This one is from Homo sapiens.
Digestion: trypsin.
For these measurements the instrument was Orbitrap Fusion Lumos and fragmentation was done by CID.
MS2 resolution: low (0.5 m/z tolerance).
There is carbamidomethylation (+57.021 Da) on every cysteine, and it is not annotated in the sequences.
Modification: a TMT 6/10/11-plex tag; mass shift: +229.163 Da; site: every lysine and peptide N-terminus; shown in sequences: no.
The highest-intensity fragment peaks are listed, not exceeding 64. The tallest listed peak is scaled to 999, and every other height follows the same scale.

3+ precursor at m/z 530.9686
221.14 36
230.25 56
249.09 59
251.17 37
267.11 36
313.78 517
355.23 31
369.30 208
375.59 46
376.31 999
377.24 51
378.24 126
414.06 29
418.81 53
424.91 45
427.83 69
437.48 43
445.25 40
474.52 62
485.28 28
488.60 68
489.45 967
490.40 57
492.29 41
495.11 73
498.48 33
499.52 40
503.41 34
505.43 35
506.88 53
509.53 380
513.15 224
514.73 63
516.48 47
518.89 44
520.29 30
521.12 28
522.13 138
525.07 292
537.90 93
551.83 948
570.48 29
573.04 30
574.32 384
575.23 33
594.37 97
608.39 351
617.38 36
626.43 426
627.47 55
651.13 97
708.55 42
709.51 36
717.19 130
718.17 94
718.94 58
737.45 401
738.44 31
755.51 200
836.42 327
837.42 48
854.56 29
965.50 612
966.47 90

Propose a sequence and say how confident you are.
- SQEYVEHLK, 99%

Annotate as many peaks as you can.
- y1, 376.31
- y2, 489.45
- y3, 626.43
- y3^2, 313.78
- y4, 755.51
- y4^2, 378.24
- y5, 854.56
- y5^2, 427.83
- y6^2, 509.53
- b2, 445.25
- b3, 574.32
- b4, 737.45
- b5, 836.42
- b6, 965.50
- b7^2, 551.83
- b4^2 or y4-H2O^2, 369.30
- b8^2 or y3-H2O, 608.39
- prec-H2O^3, 525.07
- y1+i, 377.24
- y2+i, 490.40
- b3+i, 575.23
- y3+i, 627.47
- b5+i, 837.42
- b6+i, 966.47

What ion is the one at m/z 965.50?
The signal at m/z 965.50 corresponds to b6, namely the first 6 residues (SQEYVE), charge 1+.

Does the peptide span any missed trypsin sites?
It has none.

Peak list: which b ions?
b2, b3, b4, b5, b6 and b7.